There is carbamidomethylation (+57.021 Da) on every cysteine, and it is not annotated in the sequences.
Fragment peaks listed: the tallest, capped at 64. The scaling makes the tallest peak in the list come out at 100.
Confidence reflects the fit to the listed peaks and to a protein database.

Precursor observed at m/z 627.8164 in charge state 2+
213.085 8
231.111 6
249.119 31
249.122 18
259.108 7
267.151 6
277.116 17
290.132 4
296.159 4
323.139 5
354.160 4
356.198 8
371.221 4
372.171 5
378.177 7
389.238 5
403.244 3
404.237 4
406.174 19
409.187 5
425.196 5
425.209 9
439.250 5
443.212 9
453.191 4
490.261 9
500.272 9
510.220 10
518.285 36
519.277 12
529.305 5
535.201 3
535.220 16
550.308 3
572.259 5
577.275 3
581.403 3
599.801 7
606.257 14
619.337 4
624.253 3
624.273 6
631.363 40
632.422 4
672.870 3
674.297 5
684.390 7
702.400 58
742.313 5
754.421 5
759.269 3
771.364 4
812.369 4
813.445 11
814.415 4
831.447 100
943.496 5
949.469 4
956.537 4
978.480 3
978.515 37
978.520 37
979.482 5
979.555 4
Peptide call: EFFEAIEELK
Chance of being right: 0.99
PTMs: none
Theoretical neutral mass: 1253.6180 Da
Mass error: +0.2 ppm
Share of listed intensity explained: 59%
Backbone bonds with an ion: 6 of 9
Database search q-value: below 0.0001
From protein: Adenylosuccinate synthetase (purA, A5FHR3)
Protein positions: 188-197
Species: Flavobacterium johnsoniae
What each peak is: 249.122 is a2; 259.108 is b2-H2O; 277.116 is b2; 389.238 is y3; 406.174 is b3-H2O; 443.212 is internal EAIE; 500.272 is y4-H2O; 518.285 is y4; 535.220 is b4-H2O; 606.257 is b5-H2O; 624.273 is b5; 631.363 is y5; 684.390 is y6-H2O; 702.400 is y6; 813.445 is y7-H2O; 814.415 is y7-NH3; 831.447 is y7; 978.515 is y8

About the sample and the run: The specimen is from Flavobacterium johnsoniae. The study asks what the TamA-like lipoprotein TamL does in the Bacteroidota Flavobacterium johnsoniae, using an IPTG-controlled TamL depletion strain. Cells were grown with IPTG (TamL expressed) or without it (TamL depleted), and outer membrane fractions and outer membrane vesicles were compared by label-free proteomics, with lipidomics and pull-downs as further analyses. Sample conditions: medium: CYE medium. enzyme=trypsin. Acquired on timsTOF Pro.